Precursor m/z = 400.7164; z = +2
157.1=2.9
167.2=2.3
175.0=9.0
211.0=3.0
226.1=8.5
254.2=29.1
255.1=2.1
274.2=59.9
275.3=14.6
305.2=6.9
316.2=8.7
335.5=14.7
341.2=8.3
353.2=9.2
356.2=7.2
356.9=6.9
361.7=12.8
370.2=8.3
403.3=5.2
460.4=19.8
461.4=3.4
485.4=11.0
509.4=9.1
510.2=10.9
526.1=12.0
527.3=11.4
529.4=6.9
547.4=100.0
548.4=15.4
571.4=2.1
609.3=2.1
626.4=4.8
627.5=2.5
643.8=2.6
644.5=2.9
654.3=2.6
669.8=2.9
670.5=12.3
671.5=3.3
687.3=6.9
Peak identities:
y1	175.0
y2	274.2
y3	403.3
y4	460.4
y5	547.4
b2	254.2
b3	341.2
b6	626.4
y1-H2O	157.1
y5-H2O	529.4
y6-NH3	644.5
b5-H2O	509.4
b5-NH3	510.2
b6-NH3	609.3
a2	226.1
a4	370.2
y4 iso1	461.4
y5 iso1	548.4
b6 iso1	627.5
Candidate: (+26.02)-LNSGEVR, fair, 70%
Measured neutral mass: 799.418 Da

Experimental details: The sample originates from Bacillus subtilis subsp. subtilis str. 168. Recorded for this sample: strain: 168; material: cells; medium: LB; extract: anti-FLAG affinity pull-down, in-gel tryptic digest. Protease: trypsin. Instrument used: Q Exactive Plus. Fragment tolerance: 0.5 m/z.